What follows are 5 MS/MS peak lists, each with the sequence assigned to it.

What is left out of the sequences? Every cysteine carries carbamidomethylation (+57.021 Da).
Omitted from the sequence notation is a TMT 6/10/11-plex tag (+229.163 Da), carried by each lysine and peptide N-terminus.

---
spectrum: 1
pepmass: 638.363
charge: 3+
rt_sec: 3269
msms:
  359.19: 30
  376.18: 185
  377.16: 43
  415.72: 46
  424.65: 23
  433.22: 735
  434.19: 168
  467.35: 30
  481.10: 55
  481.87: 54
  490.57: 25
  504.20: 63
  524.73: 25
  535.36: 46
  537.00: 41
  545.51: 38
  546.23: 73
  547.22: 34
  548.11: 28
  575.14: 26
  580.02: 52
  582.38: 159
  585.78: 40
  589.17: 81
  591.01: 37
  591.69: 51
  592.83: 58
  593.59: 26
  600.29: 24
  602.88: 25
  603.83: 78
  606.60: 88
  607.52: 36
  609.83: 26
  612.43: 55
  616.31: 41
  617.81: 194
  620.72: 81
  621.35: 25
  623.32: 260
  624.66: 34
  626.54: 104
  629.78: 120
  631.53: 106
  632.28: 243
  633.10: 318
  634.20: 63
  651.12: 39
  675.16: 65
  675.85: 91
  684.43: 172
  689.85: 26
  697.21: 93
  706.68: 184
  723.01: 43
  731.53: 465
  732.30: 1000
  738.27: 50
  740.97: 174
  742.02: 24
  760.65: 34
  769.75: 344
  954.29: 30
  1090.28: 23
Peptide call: VYSTNSVNSVSLGK (secure)
Peaks accounted for: y1 = 376.18 | y1 M+1 = 377.16 | y2 = 433.22 | y2 M+1 = 434.19 | y7^2 = 467.35 | y3 = 546.23 | y3 M+1 = 547.22 | b9-H2O^2 = 582.38 | y10^2 = 617.81 | y4 = 633.10 | y4 M+1 = 634.20 | b11^2 = 684.43 | y5 = 732.30 | b12^2 = 740.97 | b13^2 = 769.75

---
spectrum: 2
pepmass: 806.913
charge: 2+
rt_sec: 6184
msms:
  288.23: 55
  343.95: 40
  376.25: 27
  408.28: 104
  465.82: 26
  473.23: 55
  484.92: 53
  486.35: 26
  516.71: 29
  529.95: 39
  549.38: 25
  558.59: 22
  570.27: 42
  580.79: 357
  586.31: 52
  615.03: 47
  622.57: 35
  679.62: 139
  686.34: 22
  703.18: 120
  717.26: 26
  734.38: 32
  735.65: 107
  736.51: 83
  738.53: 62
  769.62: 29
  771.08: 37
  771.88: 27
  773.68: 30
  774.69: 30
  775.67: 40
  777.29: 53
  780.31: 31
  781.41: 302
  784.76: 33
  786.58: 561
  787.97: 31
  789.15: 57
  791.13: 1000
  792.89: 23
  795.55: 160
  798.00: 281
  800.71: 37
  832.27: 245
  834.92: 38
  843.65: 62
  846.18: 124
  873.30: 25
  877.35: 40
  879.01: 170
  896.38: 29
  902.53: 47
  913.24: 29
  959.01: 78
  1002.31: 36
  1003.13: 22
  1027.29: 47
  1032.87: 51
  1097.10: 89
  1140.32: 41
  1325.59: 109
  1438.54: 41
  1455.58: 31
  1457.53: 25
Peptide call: NELMDFSTSLAR (secure)
Peaks accounted for: b2 = 473.23 | b3 = 586.31 | b4 = 717.26 | y7 = 781.41 | parent-H2O^2 = 798.00 | b5 = 832.27 | y8 = 896.38 | b11 = 1438.54

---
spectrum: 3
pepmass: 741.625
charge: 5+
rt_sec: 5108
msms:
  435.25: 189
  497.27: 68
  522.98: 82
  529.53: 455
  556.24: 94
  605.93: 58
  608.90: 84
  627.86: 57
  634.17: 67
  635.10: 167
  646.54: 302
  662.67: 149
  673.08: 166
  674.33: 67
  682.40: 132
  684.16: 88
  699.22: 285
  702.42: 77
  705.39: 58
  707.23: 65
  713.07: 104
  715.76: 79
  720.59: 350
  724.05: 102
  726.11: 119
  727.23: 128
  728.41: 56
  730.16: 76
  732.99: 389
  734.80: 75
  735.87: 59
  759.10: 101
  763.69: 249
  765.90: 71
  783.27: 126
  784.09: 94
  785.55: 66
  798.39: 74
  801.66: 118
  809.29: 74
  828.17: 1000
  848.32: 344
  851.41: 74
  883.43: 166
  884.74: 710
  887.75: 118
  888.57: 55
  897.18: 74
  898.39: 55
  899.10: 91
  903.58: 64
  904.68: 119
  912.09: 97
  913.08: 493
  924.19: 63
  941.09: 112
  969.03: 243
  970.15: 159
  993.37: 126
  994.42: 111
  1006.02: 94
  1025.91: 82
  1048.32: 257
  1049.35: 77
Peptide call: DLKLEPLEEEIIEENTKPHIMLVQR (secure)
Peaks accounted for: b5^2 = 529.53 | y13^3 = 608.90 | y5 or y14^3 = 646.54 | b8^2 = 699.22 | b9^2 = 763.69 | b10^2 = 828.17 | y12^2 = 848.32 | y20^3 = 883.43 | b11^2 = 884.74 | b12^2 = 941.09 | y14^2 = 969.03 | y8 = 993.37 | b13^2 = 1006.02 | y15^2 = 1025.91

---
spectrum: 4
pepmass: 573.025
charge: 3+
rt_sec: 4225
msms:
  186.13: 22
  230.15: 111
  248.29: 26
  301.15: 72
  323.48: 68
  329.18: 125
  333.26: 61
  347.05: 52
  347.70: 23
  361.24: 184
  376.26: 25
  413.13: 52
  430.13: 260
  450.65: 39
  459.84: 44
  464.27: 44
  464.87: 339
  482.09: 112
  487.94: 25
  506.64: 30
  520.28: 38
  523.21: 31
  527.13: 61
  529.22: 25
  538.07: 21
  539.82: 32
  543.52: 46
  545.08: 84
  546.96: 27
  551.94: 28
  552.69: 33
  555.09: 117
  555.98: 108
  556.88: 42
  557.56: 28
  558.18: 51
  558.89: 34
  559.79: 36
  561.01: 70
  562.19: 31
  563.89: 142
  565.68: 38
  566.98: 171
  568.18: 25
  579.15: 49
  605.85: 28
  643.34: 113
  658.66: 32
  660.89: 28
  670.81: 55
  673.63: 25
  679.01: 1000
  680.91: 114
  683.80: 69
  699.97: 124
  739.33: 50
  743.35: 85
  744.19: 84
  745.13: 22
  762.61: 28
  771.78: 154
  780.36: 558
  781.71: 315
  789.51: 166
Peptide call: MPLKPIFLSGR (secure)
Peaks accounted for: a1 = 333.26 | b1 = 361.24 | a2 = 430.13 | b4^2 = 464.87 | parent-H2O^3 = 566.98 | b7^2 = 643.34 | y10^2 = 679.01 | b8^2 = 699.97 | b9^2 = 743.35 | b10^2 = 771.78 | y7 = 789.51

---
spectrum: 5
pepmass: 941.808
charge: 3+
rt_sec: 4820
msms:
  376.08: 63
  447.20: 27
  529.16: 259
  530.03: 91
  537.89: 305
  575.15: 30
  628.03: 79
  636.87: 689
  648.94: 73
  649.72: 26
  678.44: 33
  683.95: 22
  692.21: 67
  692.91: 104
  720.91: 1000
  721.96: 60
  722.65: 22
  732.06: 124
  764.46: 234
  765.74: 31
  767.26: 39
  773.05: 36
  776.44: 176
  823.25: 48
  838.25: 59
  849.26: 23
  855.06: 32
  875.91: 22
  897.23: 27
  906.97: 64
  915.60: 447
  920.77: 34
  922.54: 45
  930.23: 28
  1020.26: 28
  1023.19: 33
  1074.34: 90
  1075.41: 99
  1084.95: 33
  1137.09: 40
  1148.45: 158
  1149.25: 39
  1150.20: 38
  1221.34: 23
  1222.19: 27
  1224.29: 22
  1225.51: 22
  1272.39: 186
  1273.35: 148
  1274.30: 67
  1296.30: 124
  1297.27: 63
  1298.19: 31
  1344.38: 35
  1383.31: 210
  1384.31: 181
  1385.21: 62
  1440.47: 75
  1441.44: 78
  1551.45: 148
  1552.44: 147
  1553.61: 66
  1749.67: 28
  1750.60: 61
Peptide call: EAVPFSCEFSPAPTPQECLAK (secure)
Peaks accounted for: y1 = 376.08 | y2 = 447.20 | b3 = 529.16 | b3 M+1 = 530.03 | y7^2 = 537.89 | y9^2 = 636.87 | b10^2 = 692.21 | y11^2 = 720.91 | b11-H2O^2 or b11-NH3^2 = 732.06 | y12^2 = 764.46 | b12-H2O^2 = 767.26 | b5 = 773.05 | b12^2 = 776.44 | y5 = 849.26 | b7 = 1020.26 | y7 = 1074.34 | y18^2 = 1148.45 | y9 = 1272.39 | y9 M+1 = 1273.35 | b9 = 1296.30 | b9 M+1 = 1297.27 | b10 = 1383.31 | b10 M+1 = 1384.31 | y11 = 1440.47 | y11 M+1 = 1441.44 | b12 = 1551.45 | b12 M+1 = 1552.44 | b14 = 1749.67

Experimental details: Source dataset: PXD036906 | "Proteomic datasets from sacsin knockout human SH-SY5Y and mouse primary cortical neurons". Organism: Mus musculus. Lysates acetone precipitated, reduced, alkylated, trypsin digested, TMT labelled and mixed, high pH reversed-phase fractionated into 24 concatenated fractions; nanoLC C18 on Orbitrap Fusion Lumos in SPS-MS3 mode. Enzyme used for proteolysis: trypsin. Fragmentation method: CID. MS2 resolution: low (0.5 m/z tolerance).